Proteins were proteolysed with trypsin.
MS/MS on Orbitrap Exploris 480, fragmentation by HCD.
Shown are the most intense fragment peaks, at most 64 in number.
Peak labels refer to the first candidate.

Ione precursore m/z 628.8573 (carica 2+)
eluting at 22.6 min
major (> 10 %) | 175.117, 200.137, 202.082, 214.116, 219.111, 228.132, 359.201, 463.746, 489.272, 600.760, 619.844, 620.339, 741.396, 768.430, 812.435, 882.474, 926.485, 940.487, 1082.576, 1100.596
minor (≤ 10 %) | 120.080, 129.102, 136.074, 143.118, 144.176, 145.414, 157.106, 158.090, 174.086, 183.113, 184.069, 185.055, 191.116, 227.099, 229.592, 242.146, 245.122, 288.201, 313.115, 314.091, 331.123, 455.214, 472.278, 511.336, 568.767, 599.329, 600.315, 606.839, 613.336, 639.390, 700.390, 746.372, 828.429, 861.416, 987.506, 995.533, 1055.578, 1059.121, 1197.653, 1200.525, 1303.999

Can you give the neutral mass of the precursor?
In daltons, 1255.700, from (m/z − 1.00728) × 2.

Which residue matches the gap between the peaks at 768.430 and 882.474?
Gap of 114.044 observed, consistent with residue mass 114.043 for asparagine (N).

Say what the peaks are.
y1-H2O (157.106), y1-NH3 (158.090), y1 (175.117), y2-NH3 (245.122), y4 (489.272), b4 (511.336), y5-H2O (600.315), parent-H2O^2 (619.844), parent-NH3^2 (620.339), b5 (639.390), y6 (746.372), b6 (768.430), b7 (882.474), y8 (987.506), b9 (1082.576), y9 (1100.596)

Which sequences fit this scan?
#1 RLQIQENLSR, 99%